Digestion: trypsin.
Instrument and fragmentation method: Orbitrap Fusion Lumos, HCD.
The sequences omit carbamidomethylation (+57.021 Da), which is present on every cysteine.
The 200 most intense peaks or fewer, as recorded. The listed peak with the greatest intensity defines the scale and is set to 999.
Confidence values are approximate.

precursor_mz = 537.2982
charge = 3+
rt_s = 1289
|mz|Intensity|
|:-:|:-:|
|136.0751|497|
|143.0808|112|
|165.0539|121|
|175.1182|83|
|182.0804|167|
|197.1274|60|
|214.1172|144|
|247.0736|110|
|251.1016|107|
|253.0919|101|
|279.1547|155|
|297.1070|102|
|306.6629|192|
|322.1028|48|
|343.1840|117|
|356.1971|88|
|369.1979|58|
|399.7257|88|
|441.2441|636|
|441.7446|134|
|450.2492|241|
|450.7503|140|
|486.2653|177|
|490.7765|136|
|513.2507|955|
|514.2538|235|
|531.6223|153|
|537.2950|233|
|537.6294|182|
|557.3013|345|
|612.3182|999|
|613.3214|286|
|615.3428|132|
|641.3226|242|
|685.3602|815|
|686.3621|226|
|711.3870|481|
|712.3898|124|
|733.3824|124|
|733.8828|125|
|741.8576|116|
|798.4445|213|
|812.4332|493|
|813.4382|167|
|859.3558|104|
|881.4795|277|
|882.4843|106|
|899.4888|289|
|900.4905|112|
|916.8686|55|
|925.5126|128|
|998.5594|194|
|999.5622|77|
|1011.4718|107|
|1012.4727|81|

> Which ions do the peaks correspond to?
ion	m/z
y1	175.1182
y3	369.1979
y5	513.2507
y6	612.3182
y6^2	306.6629
y7	711.3870
y7^2	356.1971
y8	812.4332
y9	925.5126
b4	486.2653
b5	557.3013
b5^2	279.1547
b6	685.3602
b6^2	343.1840
b7	798.4445
b7^2	399.7257
b8	899.4888
b8^2	450.2492
b9	998.5594
b8-H2O	881.4795
b8-H2O^2	441.2441
b9-H2O^2	490.7765
p-NH3^3	531.6223
p^3	537.2950
b8-H2O^2 M+1	441.7446
b8^2 M+1	450.7503
y5 M+1	514.2538
p^3 M+1	537.6294
y6 M+1	613.3214
b6 M+1	686.3621
y7 M+1	712.3898
y8 M+1	813.4382
b8-H2O M+1	882.4843
b8 M+1	900.4905
b9 M+1	999.5622

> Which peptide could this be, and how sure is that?
RSEIAQLTVVGSHGR
How sure: 0.99